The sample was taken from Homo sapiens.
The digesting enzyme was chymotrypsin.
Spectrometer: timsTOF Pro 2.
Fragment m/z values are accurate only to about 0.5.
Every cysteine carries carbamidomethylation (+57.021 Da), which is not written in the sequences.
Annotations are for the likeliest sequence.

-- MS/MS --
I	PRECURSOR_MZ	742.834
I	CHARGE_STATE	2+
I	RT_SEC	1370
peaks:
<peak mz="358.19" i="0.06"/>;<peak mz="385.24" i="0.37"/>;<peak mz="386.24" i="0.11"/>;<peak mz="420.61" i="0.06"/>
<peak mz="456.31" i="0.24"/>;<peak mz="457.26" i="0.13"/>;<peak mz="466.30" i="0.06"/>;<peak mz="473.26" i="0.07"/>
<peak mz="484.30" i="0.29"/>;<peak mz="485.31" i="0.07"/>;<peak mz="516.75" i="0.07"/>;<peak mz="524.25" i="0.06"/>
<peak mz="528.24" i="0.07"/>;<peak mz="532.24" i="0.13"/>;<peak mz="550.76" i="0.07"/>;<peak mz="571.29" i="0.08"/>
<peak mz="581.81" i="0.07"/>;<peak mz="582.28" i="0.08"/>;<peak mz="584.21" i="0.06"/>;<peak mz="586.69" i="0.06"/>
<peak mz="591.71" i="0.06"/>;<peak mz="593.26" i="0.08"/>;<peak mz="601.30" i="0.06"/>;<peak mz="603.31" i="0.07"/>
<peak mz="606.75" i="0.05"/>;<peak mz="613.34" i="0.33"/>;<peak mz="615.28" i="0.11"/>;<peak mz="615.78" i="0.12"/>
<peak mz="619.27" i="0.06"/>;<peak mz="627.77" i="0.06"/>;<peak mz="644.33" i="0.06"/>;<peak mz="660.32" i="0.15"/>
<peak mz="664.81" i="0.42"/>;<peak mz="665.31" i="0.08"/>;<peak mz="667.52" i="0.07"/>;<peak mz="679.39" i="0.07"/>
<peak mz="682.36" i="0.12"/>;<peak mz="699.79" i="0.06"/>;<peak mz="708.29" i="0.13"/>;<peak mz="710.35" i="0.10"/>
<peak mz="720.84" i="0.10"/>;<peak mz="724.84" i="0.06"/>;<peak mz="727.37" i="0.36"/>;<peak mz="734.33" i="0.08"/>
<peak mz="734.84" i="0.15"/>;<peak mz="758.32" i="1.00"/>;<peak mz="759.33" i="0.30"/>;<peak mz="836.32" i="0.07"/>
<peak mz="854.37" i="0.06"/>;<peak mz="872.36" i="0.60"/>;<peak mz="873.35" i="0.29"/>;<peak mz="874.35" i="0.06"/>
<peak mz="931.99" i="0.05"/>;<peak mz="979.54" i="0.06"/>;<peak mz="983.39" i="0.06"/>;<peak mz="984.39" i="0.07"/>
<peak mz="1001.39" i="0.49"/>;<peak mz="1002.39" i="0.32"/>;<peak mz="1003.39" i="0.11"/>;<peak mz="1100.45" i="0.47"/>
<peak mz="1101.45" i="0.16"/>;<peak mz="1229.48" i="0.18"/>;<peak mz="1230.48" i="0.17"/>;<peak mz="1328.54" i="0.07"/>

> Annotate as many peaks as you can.
532.24 y4; 758.32 y6; 872.36 y7; 1001.39 y8; 1100.45 y9; 550.76 y9++; 1229.48 y10; 615.28 y10++; 1328.54 y11; 664.81 y11++; 385.24 b4; 484.30 b5; 613.34 b6; 727.37 b7; 660.32 b12++; 644.33 y5-NH3; 854.37 y7-H2O; 983.39 y8-H2O; 984.39 y8-NH3; 466.30 b5-H2O; 710.35 b7-NH3; 456.31 a5; 386.24 b4 isotope; 485.31 b5 isotope; 759.33 y6 isotope; 873.35 y7 isotope; 1002.39 y8 isotope; 1101.45 y9 isotope; 1230.48 y10 isotope

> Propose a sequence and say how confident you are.
GVVEVENPEHNDF
Confidence: 99%

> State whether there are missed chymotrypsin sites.
None present.

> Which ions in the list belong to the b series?
b4, b5, b6, b7 and b12.

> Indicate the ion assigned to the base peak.
The peak at m/z 758.32 comes from y6, that is, the last 6 residues (PEHNDF), charge 1+.